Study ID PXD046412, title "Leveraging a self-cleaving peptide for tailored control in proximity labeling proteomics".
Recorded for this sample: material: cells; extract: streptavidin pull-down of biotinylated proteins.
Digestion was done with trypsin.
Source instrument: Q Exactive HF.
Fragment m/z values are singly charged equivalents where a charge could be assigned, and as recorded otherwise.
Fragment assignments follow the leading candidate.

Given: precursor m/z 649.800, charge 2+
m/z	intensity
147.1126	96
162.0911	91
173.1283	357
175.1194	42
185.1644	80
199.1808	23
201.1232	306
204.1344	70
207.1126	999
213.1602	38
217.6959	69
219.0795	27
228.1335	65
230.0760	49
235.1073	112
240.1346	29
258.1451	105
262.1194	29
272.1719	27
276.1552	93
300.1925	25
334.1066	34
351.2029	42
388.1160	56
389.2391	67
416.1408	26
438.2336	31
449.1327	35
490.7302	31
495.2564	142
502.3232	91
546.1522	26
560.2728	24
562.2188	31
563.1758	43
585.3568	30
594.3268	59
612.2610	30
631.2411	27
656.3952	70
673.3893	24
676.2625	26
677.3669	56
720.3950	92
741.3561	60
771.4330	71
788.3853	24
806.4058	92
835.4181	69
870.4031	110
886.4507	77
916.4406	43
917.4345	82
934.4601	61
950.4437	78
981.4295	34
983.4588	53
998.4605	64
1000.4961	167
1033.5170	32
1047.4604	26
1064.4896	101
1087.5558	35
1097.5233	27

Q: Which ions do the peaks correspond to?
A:
207.1126,a2
1000.4961,y9-CH4SO
235.1073,b2
258.1451,y2-H2O
1064.4896,y9
147.1126,y1
276.1552,y2
720.3950,y6
502.3232,y4
950.4437,y8
886.4507,y8-CH4SO
656.3952,y6-CH4SO
835.4181,y7
389.2391,y3
449.1327,int DDAM(ox)
334.1066,int DAM(ox)
585.3568,y5-CH4SO
1047.4604,y9-NH3
416.1408,int NDDA

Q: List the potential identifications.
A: SFNDDAM(ox)LIEK
Assignment confidence: 99%

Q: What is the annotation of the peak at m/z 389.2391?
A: Ion: y3. m/z: 389.2391. Corresponds to the last 3 residues (IEK), charge 1+.